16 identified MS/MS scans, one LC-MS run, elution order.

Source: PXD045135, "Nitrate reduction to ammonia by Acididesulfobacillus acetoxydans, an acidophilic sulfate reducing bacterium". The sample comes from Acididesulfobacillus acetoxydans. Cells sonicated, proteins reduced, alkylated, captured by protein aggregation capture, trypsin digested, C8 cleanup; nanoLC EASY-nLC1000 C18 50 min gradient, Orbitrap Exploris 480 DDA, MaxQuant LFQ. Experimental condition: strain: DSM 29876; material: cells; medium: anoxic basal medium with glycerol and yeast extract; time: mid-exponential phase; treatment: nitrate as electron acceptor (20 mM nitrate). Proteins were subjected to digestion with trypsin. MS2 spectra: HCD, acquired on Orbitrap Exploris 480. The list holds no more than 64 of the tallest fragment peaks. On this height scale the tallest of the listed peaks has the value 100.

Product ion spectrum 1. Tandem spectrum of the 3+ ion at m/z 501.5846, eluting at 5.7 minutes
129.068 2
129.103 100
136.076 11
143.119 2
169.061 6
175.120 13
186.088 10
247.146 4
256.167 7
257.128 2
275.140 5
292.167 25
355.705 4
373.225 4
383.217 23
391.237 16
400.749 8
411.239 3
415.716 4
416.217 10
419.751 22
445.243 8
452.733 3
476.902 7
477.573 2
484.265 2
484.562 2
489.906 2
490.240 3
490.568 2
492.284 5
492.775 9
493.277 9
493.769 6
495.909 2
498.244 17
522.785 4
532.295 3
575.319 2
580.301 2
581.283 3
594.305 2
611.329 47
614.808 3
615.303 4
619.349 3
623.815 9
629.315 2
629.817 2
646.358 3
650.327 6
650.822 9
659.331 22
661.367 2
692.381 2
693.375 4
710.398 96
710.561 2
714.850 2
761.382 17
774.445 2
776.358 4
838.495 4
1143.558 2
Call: GQASDEDIREARR
Certainty: 99%
Matched intensity: 16%; Backbone bonds with an ion: 6 of 12; Precursor neutral mass: 1501.732 Da; Order taken from the database: G1-Q2, E6-D7, I8-R12
Assignments:
169.06,b2-NH3
175.12,y1
186.09,b2
257.13,b3
400.75,y6 2+
495.91,prec-NH3 3+
522.79,y8 2+
580.30,y9 2+
614.81,y10-H2O 2+
615.30,y10-NH3 2+
623.82,y10 2+
650.33,y11-H2O 2+
650.82,y11-NH3 2+
659.33,y11 2+
714.85,y12-NH3 2+

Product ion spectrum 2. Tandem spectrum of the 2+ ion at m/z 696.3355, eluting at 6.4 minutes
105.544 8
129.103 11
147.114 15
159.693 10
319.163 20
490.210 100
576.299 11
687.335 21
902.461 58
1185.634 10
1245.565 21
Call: MRSDPQTGSLGDK
Certainty: 90%
Matched intensity: 90%; Backbone bonds with an ion: 4 of 12; Precursor neutral mass: 1390.656 Da; Order taken from the database: M1-D4, P5-T7, G8-L10, G11-D12
Assignments:
129.10,y1-H2O
147.11,y1
319.16,y3
490.21,b4
576.30,y6
687.34,prec-H2O 2+
902.46,y9
1245.57,b12

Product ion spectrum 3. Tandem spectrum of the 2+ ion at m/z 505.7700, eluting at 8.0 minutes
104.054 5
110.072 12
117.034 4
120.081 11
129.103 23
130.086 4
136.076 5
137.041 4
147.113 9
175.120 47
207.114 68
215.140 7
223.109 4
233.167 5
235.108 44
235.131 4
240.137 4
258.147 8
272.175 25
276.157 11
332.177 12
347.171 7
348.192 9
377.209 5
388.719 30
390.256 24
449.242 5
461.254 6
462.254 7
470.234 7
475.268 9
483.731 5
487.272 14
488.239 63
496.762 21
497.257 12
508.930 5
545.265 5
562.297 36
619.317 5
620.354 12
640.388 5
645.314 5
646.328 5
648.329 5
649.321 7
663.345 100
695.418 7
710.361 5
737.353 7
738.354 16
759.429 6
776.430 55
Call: SFITSKGDR
Certainty: 99%
Matched intensity: 59%; Backbone bonds with an ion: 7 of 8; Precursor neutral mass: 1009.525 Da; Order taken from the database: G7-D8
Assignments:
120.08,immonium F
175.12,y1
207.11,a2
215.14,int IT
235.11,b2
332.18,y6 2+
347.17,y3
348.19,b3
388.72,y7 2+
449.24,b4
462.25,y8 2+
475.27,y4
496.76,prec-H2O 2+
497.26,prec-NH3 2+
545.27,y5-NH3
562.30,y5
663.35,y6
776.43,y7

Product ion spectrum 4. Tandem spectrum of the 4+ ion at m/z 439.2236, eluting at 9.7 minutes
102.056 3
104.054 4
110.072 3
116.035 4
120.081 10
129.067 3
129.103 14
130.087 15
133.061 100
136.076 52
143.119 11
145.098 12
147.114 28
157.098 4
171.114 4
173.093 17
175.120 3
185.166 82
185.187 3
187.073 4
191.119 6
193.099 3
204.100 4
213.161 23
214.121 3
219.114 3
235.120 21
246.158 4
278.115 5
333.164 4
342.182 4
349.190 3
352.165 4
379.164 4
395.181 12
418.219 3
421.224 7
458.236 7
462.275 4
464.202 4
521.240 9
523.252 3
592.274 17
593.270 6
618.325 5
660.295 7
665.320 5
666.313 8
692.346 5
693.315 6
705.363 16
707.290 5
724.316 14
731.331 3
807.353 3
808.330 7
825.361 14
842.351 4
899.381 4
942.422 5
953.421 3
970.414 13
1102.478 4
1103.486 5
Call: AVAEGTYQVHSHDIAR
Certainty: 90%
Matched intensity: 13%; Backbone bonds with an ion: 5 of 15; Precursor neutral mass: 1752.865 Da; Order taken from the database: A1-V2, A3-E4, G5-V9, H10-I14
Assignments:
102.06,immonium E
110.07,immonium H
136.08,immonium Y
143.12,a2
171.11,b2
175.12,y1
246.16,y2
418.22,y7 2+
692.35,y12 2+

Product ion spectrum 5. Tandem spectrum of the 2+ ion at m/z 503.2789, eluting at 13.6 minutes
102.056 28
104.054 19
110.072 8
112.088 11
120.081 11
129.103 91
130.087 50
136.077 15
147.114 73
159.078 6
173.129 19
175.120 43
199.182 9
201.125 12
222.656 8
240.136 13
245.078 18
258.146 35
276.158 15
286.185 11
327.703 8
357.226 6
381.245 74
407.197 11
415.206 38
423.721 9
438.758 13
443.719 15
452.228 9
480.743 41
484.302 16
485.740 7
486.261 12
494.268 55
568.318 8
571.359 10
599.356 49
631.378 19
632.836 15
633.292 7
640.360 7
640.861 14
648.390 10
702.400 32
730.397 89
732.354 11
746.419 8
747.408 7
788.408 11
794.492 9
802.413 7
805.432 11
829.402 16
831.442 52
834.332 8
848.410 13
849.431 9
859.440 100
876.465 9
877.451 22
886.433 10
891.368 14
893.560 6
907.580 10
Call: SIRELMEK
Certainty: 99%
Matched intensity: 55%; Backbone bonds with an ion: 5 of 7; Precursor neutral mass: 1004.543 Da; Order taken from the database: S1-I2, E4-L5
Assignments:
102.06,immonium E
104.05,immonium M
112.09,immonium R-NH3
129.10,y1-H2O
130.09,y1-NH3
147.11,y1
173.13,a2
201.13,b2
258.15,y2-H2O
276.16,y2
357.23,b3
407.20,y3
494.27,prec-H2O 2+
571.36,a5
599.36,b5
702.40,a6
730.40,b6
788.41,y6-NH3
805.43,y6
831.44,a7
859.44,b7

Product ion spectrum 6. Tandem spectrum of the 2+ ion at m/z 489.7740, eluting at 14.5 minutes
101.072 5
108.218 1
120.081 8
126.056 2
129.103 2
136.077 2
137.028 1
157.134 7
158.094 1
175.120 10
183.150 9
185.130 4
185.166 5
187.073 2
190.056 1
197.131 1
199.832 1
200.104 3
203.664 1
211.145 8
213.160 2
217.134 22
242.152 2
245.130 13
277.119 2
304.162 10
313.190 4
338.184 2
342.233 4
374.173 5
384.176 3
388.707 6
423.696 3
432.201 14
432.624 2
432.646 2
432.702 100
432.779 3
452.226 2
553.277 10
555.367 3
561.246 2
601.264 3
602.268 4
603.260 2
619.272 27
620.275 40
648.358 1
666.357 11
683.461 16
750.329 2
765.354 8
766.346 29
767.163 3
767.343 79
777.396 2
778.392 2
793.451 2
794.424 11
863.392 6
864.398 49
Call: LAQLTNYR
Certainty: 90%
Matched intensity: 14%; Backbone bonds with an ion: 6 of 7; Precursor neutral mass: 977.533 Da; Order taken from the database: L1-A2
Assignments:
101.07,immonium Q
136.08,immonium Y
157.13,a2
158.09,y1-NH3
175.12,y1
185.13,b2
313.19,b3
338.18,y2
388.71,y6-H2O 2+
452.23,y3
553.28,y4
648.36,y5-H2O
666.36,y5
777.40,y6-NH3
794.42,y6

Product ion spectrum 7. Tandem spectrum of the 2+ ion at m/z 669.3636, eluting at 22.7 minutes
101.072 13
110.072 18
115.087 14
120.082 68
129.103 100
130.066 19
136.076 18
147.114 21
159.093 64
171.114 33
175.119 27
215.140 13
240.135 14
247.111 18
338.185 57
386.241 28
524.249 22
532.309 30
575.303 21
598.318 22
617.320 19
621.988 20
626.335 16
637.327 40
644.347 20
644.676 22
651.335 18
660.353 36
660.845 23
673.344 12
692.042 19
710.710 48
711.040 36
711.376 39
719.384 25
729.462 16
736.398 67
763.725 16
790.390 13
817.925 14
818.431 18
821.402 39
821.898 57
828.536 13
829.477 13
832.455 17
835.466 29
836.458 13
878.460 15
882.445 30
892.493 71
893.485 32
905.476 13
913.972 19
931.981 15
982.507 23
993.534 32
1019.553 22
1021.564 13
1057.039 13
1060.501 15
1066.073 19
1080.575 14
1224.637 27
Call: LGSSTGVVLADYR
Certainty: 99%
Matched intensity: 35%; Backbone bonds with an ion: 11 of 12; Precursor neutral mass: 1336.713 Da; Order taken from the database: A10-D11
Assignments:
136.08,immonium Y
171.11,b2
175.12,y1
240.14,b3-H2O
338.19,y2
524.25,y4
575.30,y11-H2O 2+
637.33,y5
660.35,prec-H2O 2+
660.85,prec-NH3 2+
719.38,y6-NH3
736.40,y6
818.43,y7-NH3
835.47,y7
892.49,y8
982.51,b11-H2O
993.53,y9
1080.58,y10
1224.64,y12

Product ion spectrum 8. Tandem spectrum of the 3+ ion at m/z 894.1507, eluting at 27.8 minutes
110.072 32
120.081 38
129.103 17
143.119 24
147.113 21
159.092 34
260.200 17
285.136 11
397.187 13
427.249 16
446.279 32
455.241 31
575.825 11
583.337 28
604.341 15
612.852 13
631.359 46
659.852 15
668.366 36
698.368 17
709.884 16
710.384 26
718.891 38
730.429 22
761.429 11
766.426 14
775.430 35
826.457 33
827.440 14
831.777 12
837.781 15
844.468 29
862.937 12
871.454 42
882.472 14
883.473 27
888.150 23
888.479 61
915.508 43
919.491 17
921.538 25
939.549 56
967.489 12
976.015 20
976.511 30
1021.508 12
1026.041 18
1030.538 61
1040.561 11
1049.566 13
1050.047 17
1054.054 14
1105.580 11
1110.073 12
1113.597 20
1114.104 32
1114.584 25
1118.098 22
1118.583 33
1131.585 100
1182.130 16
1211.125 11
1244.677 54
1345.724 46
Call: GIFHKDKLPNGQTLTDANVGQWIK
Certainty: 99%
Matched intensity: 88%; Backbone bonds with an ion: 20 of 23; Precursor neutral mass: 2679.430 Da; Order taken from the database: G1-F3, P9-N10
Assignments:
110.07,immonium H
120.08,immonium F
129.10,y1-H2O
143.12,a2
147.11,y1
159.09,immonium W
260.20,y2
285.14,int FH
397.19,int PNGQ
427.25,a4
446.28,y3
455.24,b4
575.83,b10 2+
583.34,b5
604.34,b11 2+
631.36,y5
659.85,b12-NH3 2+
668.37,b12 2+
698.37,b6
709.88,b13-H2O 2+
710.38,b13-NH3 2+
718.89,b13 2+
730.43,y6
766.43,b14-H2O 2+
775.43,b14 2+
826.46,b7
827.44,y7-NH3
844.47,y7
862.94,y16-NH3 2+
871.45,y16 2+
883.47,b16 2+
888.15,prec-H2O 3+
888.48,prec-NH3 3+
915.51,y8
919.49,y17-NH3 2+
921.54,b8-H2O
939.55,b8
967.49,b18-NH3 2+
976.02,b18 2+
976.51,b18 2+ isotope
1030.54,y9
1040.56,y19-H2O 2+
1049.57,y19 2+
1054.05,b20 2+
1113.60,y20 2+
1114.10,y20 2+ isotope
1118.10,b21 2+
1131.59,y10
1182.13,y21 2+
1211.13,b22 2+
1244.68,y11
1345.72,y12

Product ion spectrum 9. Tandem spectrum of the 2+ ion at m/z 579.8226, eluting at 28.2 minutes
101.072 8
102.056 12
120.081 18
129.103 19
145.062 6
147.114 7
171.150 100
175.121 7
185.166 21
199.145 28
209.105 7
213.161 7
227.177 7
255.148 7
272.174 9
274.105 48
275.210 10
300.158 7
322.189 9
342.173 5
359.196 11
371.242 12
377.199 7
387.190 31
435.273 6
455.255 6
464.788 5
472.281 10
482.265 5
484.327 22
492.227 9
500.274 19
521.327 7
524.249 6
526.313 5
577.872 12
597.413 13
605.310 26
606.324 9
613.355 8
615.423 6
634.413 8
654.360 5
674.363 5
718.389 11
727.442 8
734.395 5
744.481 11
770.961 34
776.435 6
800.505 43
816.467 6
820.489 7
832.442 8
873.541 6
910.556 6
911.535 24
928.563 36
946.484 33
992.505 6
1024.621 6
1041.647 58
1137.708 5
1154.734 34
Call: LVNNILDMAR
Certainty: 90%
Matched intensity: 12%; Backbone bonds with an ion: 6 of 9; Precursor neutral mass: 1157.631 Da; Order taken from the database: L1-V2, N4-I5, M8-A9
Assignments:
175.12,y1
185.17,a2
213.16,b2
377.20,y3
492.23,y4
605.31,y5
832.44,y7
946.48,y8
Another precursor seems to contribute: AHLLNGQEQFLLVPR [z=3] - b2 209.11, y2 272.17, b3 322.19, y3 371.24, b4 435.27, y4 484.33, y5 597.41, b7 734.40, y6 744.48

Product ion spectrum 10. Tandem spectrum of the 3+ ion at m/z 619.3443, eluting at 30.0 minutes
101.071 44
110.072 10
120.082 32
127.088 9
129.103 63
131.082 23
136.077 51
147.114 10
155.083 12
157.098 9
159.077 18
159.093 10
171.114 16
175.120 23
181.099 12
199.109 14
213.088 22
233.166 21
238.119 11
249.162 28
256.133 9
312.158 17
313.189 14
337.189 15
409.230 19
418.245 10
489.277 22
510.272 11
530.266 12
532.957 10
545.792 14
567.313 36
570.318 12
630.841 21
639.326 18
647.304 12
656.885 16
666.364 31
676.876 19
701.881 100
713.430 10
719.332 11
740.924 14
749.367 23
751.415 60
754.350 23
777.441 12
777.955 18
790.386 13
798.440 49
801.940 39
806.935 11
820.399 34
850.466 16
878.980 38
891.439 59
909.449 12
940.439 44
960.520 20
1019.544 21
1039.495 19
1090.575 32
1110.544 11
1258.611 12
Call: VGPTVAAAVAKAAMESGVAR
Certainty: 99%
Matched intensity: 52%; Backbone bonds with an ion: 14 of 19; Precursor neutral mass: 1855.011 Da; Order taken from the database: A8-V9, M14-E15, S16-A19
Assignments:
127.09,int GP-CO
129.10,a2
155.08,int GP
157.10,b2
171.11,int VA
175.12,y1
181.10,int PT-H2O
199.11,int PT
238.12,int GPT-H2O
256.13,int GPT
313.19,int VAAA
337.19,b4-H2O
489.28,y5
510.27,y10 2+
545.79,y11 2+
567.31,y18 3+
630.84,y13 2+
666.36,y14 2+
701.88,y15 2+
749.37,y7
751.42,y16 2+
801.94,y17 2+
820.40,y8
850.47,y18 2+
878.98,y19 2+
891.44,y9
1019.54,y10
1090.58,y11
Another precursor seems to contribute: SAQPDVFAVWDTEPHR [z=3] - b2 159.08, y3 409.23, y5 639.33, y6 754.35, y8 1039.50, y9 1110.54

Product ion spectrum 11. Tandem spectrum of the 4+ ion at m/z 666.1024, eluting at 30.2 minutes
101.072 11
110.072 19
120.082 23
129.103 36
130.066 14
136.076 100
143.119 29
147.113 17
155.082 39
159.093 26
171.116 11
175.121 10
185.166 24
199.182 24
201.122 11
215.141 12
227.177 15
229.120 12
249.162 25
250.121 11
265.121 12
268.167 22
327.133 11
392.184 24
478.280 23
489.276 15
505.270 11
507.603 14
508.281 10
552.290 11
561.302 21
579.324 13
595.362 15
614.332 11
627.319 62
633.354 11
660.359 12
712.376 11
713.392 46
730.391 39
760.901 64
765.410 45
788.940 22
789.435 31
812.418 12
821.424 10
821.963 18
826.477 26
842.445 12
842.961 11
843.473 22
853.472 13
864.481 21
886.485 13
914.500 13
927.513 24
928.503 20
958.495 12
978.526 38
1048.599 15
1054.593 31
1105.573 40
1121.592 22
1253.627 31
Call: HQLVTWVNYPGLPDNPYHALAQK
Certainty: 90%
Matched intensity: 42%; Backbone bonds with an ion: 10 of 22; Precursor neutral mass: 2660.380 Da; Order taken from the database: H1-V4, G11-L12, P13-N15, P16-Q22
Assignments:
101.07,immonium Q
110.07,immonium H
129.10,y1-H2O
136.08,immonium Y
147.11,y1
159.09,immonium W
268.17,int PGL
327.13,int PDN
478.28,b4
507.60,y14 3+
579.32,b5
627.32,y11 2+
712.38,y13 2+
760.90,y14 2+
765.41,b6
842.45,y15 2+
864.48,b7
927.51,y8
978.53,b8
1253.63,y11
Another precursor seems to contribute: YIDLIVNPEVR [z=2] - y1 175.12, b3 392.18, b4 505.27, y5 614.33, y7 826.48, y9 1054.59

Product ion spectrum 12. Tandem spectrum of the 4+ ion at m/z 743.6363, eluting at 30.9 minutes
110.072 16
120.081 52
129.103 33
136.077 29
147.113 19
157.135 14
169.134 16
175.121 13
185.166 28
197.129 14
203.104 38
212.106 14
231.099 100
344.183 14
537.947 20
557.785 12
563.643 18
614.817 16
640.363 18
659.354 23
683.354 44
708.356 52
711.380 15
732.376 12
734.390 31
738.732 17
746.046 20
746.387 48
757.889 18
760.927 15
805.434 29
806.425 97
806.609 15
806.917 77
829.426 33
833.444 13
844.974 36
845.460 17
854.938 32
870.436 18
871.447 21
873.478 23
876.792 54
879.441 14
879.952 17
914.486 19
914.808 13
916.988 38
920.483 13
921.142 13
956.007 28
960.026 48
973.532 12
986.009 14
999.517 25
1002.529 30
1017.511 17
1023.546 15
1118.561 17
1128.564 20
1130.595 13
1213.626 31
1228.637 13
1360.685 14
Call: TEIPYREIPNFPVSTVEGHAGQAVFGR
Certainty: 90%
Matched intensity: 48%; Backbone bonds with an ion: 12 of 26; Precursor neutral mass: 2970.516 Da; Order taken from the database: T1-E2, P4-I8, P9-N10, S14-V16, G18-H19, G21-G26
Assignments:
110.07,immonium H
120.08,immonium F
136.08,immonium Y
169.13,int PV-CO
175.12,y1
197.13,int PV
203.10,a2
212.11,int PN
231.10,b2
344.18,b3
537.95,y16 3+
659.35,int PYREI
708.36,y14 2+
734.39,y7
757.89,y15 2+
805.43,y8
806.43,y16 2+
871.45,b7-H2O
876.79,y24 3+
879.95,y17 2+
914.49,y25 3+
999.52,y10
1002.53,b8
1128.56,y11
1213.63,b10
1360.69,b11

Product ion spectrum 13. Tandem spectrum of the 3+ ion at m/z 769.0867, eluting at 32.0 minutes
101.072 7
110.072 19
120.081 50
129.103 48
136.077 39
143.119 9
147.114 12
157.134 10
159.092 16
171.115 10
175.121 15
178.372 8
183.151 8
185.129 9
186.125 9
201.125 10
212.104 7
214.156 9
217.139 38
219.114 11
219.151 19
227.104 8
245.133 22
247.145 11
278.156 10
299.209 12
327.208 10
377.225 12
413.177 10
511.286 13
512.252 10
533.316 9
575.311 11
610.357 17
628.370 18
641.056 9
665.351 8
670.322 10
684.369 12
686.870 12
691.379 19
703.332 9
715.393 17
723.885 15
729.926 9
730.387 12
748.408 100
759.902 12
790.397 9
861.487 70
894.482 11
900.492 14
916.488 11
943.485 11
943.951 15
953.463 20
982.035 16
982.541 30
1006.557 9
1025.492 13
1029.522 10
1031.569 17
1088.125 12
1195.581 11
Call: LGGVTTVFTGPGSGNVIGGTGVVMK
Certainty: 90%
Matched intensity: 43%; Backbone bonds with an ion: 11 of 24; Precursor neutral mass: 2304.238 Da; Order taken from the database: L1-G2, G3-V4, T5-V7, F8-G10, P11-V16, G19-T20, G21-V22
Assignments:
120.08,immonium F
129.10,y1-H2O
143.12,a2
147.11,y1
171.12,b2
212.10,int GPG
278.16,y2
299.21,a4
327.21,b4
377.23,y3
511.29,b6-H2O
512.25,int PGSGNV
533.32,y5
610.36,b7-H2O
628.37,b7
686.87,y15 2+
691.38,y7
730.39,y8-H2O
748.41,y8
861.49,y9

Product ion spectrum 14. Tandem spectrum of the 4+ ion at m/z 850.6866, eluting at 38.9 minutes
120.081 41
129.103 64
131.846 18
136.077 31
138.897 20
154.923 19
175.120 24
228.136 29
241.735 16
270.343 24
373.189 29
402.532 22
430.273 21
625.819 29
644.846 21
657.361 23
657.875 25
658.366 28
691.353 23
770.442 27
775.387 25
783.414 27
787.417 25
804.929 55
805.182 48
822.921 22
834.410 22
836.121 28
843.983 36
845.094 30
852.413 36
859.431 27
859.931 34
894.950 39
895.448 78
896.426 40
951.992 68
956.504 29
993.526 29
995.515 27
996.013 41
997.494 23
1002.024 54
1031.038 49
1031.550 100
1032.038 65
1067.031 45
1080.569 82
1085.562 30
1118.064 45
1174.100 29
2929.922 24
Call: IPFDIALEGPNTETIAAMEEAERISRDPSVK
Certainty: 90%
Matched intensity: 26%; Backbone bonds with an ion: 9 of 30; Precursor neutral mass: 3398.717 Da; Order taken from the database: I1-A6, N11-E13, T14-I15, A17-D27, P28-K31
Assignments:
120.08,immonium F
129.10,y1-H2O
430.27,y4
657.36,b6
770.44,b7
834.41,y23 3+
859.43,y15 2+
859.93,y15 2+ isotope
894.95,y16 2+
895.45,y16 2+ isotope
956.50,b9
1002.02,y18 2+
1174.10,y21 2+

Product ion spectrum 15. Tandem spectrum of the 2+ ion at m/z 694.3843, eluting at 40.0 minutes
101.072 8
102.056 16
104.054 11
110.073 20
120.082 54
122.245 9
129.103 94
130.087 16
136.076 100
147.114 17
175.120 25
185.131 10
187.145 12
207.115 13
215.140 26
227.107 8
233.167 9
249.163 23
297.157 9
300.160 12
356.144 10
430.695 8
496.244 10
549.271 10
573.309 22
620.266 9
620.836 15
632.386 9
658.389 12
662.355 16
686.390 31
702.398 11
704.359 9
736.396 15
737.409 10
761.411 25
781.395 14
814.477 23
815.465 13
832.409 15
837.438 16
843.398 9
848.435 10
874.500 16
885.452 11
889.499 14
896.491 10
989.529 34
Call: ELGVDIVIESTGR
Certainty: 90%
Matched intensity: 24%; Backbone bonds with an ion: 8 of 12; Precursor neutral mass: 1386.754 Da; Order taken from the database: E1-L2, E9-G12
Assignments:
102.06,a1
175.12,y1
215.14,a2
300.16,b3
496.24,b5-H2O
549.27,y5
573.31,y11 2+
662.36,y6
761.41,y7
874.50,y8
989.53,y9

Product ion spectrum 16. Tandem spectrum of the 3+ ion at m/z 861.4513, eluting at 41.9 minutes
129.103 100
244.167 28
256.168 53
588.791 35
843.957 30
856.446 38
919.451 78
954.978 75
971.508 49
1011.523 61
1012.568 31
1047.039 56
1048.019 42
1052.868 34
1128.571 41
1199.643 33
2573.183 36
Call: IAAAYAIAGLVSDAELERDYVM[+15.9949]PK
Certainty: 90%
Matched intensity: 50%; Backbone bonds with an ion: 6 of 23; Precursor neutral mass: 2581.332 Da; Order taken from the database: I1-A3, Y5-A6, A8-Y20, V21-M22, P23-K24
Assignments:
129.10,y1-H2O
244.17,y2
256.17,b3
954.98,y17 2+
1011.52,y18 2+
1047.04,b20 2+
1128.57,y20 2+